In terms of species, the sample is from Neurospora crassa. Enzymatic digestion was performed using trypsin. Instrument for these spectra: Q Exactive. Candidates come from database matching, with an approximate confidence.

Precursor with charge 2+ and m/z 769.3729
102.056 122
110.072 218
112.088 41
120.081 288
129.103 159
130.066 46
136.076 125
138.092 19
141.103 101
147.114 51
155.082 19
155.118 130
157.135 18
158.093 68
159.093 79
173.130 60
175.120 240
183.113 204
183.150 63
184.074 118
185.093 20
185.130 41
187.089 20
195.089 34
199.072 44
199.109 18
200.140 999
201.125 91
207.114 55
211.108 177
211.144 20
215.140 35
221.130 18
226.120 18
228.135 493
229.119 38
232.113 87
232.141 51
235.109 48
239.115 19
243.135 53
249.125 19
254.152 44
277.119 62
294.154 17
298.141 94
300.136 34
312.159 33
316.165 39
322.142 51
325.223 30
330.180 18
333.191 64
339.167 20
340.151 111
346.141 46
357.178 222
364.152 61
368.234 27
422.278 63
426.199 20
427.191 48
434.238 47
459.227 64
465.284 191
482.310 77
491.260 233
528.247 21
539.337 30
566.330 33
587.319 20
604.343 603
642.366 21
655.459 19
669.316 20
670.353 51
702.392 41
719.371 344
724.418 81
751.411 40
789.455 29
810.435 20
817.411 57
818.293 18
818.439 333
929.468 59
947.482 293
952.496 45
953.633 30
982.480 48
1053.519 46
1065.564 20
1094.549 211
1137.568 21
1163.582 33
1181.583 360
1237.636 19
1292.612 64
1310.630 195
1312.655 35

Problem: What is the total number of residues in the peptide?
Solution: Number of residues: 14.

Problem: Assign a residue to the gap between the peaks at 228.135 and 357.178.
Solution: A gap of 129.043 fits glutamate (E), residue mass 129.043.

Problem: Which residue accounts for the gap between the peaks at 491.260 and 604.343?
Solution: Gap: 113.083 | Match: leucine or isoleucine (L/I) | Residue mass: 113.084

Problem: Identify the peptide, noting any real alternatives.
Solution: {"NLESFEVDLGTTGR": "high, 90%"}

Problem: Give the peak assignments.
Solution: 102.056 is E immonium; 112.088 is R-NH3 immonium; 120.081 is F immonium; 158.093 is y1-NH3; 175.120 is y1; 200.140 is a2; 201.125 is internal EV-CO; 207.114 is internal SF-CO; 211.108 is b2-NH3; 215.140 is internal LE-CO; 228.135 is b2; 229.119 is internal EV; 232.141 is y2; 235.109 is internal SF; 243.135 is internal LE; 249.125 is internal FE-CO; 277.119 is internal FE; 316.165 is y3-NH3; 333.191 is y3; 339.167 is b3-H2O; 340.151 is b3-NH3; 346.141 is internal ESF-H2O; 357.178 is b3; 364.152 is internal ESF; 426.199 is b4-H2O; 434.238 is y4; 491.260 is y5; 587.319 is y6-NH3; 604.343 is y6; 719.371 is y7; 818.439 is y8; 929.468 is y9-H2O; 947.482 is y9; 1094.549 is y10; 1163.582 is y11-H2O; 1181.583 is y11; 1292.612 is y12-H2O; 1310.630 is y12

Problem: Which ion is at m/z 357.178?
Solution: The peak at m/z 357.178 comes from b3, that is, the first 3 residues (NLE), charge 1+.

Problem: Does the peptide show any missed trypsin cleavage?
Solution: None present.

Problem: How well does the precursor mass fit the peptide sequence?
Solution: Expected m/z 769.3783; deviation -7.0 ppm.

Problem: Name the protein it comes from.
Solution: Multifunctional tryptophan biosynthesis protein (trp-1, P00908), residues 448 to 461.